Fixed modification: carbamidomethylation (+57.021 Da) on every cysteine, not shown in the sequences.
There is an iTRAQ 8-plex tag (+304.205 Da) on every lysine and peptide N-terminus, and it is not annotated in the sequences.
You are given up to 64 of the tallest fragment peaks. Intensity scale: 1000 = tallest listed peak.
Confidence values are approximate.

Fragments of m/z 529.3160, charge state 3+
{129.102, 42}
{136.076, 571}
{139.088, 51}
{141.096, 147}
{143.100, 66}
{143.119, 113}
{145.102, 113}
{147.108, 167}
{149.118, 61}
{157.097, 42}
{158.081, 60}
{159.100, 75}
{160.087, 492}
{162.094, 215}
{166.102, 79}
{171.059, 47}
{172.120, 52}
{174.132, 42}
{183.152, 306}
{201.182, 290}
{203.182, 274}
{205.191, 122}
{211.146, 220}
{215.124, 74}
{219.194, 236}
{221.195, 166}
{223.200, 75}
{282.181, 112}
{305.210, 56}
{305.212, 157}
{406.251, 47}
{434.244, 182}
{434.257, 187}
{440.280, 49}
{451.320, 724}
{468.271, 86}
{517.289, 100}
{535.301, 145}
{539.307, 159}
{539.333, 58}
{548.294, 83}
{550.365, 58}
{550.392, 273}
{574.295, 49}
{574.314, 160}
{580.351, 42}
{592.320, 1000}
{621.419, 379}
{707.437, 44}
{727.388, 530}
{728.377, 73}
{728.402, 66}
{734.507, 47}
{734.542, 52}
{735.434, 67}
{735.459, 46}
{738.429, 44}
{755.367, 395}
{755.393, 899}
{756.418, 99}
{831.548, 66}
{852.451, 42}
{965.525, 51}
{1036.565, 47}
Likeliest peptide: ETGYPLAVK
Match confidence: secure
Mods: only the fixed ones
Calculated monoisotopic mass: 1584.9337 Da
Precursor mass error: -4.7 ppm
Bonds covered: 8 of 8
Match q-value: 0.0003
Protein: Ubiquitin carboxyl-terminal hydrolase 5 (Usp5, P56399)
Organism: Mus musculus
Neutral mass: 1584.926 Da
Order not shown by the fragments: none
Peak identities: 136.076 (immonium Y), 211.146 (int(PL)), 282.181 (int(PLA)), 305.212 (cleaved tag), 434.257 (b1), 451.320 (y1), 517.289 (b2-H2O), 535.301 (b2), 550.392 (y2), 574.314 (b3-H2O), 592.320 (b3), 621.419 (y3), 734.507 (y4), 755.393 (b4), 831.548 (y5), 852.451 (b5), 965.525 (b6), 1036.565 (b7)

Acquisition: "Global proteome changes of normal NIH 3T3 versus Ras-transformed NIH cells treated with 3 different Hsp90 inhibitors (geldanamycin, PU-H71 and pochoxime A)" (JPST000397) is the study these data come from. The sample material stems from Mus musculus. The sample: material: cultured fibroblast cells; time: 24 h treatment; medium: DMEM with 10% fetal bovine serum; mixed in run: normal NIH-3T3 and Ras-transformed NIH-3T3 cells treated with vehicle (DMSO), geldanamycin, PU-H71 or pochoxime A. Protease: trypsin. Instrument of acquisition: TripleTOF 5600.